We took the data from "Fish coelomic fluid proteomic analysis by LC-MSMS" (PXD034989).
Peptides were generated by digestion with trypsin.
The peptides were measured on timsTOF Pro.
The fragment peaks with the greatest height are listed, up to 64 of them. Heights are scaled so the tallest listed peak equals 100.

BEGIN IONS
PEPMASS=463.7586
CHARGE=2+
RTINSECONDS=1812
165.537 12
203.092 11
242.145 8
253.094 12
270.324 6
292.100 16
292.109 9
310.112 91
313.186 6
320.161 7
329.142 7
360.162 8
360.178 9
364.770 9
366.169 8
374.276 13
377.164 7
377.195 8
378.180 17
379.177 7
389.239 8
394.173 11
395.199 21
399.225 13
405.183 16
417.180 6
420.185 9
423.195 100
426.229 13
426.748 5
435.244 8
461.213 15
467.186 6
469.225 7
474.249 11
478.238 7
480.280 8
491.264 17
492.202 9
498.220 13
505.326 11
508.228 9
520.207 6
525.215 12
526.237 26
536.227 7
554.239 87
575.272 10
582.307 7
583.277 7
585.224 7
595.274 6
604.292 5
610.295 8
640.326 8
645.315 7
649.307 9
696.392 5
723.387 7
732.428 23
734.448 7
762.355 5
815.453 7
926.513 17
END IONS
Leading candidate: GHDIMLLK
Certainty: 0.98
Lower-ranked matches: n/a
PTMs: none; Molecular formula: C41H71N11O11S; Precursor error: -3.1 ppm; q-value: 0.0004; Neutral mass: 925.503 Da; Stretches of unproven order: L6-K8
Peak labels: b4-H2O++ 203.092, b3-H2O+ 292.100, b3+ 310.112, a4+ 395.199, b4-H2O+ 405.183, b4+ 423.195, y7++ 435.244, a5+ 526.237, b5-H2O+ 536.227, b5+ 554.239, b6-H2O+ 649.307, y6+ 732.428